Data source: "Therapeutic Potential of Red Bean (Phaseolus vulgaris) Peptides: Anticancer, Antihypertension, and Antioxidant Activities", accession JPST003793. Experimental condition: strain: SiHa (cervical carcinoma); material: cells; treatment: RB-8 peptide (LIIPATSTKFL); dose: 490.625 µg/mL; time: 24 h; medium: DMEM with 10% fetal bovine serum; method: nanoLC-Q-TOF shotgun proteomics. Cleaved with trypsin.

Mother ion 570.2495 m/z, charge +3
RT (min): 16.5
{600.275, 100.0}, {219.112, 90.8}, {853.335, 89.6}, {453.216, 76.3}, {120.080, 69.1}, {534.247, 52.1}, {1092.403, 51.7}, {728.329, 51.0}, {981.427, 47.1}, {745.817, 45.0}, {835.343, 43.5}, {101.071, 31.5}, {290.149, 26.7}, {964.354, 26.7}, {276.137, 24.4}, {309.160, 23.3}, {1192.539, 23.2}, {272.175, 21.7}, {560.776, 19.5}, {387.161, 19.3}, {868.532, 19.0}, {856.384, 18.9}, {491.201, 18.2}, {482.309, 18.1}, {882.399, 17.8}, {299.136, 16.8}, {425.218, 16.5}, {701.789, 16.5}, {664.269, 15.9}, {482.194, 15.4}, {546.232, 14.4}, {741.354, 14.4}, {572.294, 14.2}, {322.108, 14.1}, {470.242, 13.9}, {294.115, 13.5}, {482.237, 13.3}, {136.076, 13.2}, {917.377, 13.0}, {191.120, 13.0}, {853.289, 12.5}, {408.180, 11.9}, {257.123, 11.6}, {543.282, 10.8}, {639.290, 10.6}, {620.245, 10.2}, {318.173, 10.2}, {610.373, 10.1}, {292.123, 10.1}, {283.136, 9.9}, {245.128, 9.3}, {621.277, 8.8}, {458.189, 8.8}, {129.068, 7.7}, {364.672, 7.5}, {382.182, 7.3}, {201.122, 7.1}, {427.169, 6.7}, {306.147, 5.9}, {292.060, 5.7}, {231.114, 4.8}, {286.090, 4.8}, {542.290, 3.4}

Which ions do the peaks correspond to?
600.275: b5+
219.112: b2+
853.335: y8+
453.216: b4+
120.080: immonium F
534.247: y5+
728.329: b6+
745.817: y13++
101.071: immonium Q
290.149: b3+
964.354: y9-NH3+
856.384: b7+
491.201: y9++
425.218: a4+
701.789: y12-NH3++
664.269: y6-NH3+
482.194: y9-H2O++
546.232: y10-H2O++
136.076: immonium Y
191.120: a2+
257.123: int. QQ
620.245: y11-NH3++
318.173: y3+
427.169: y8++

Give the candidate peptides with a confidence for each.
{"FAAYFQQGDM[Oxidation]ESNGK": 0.99}

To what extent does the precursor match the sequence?
From the calculated m/z, 570.2472, an error of +4.0 ppm follows.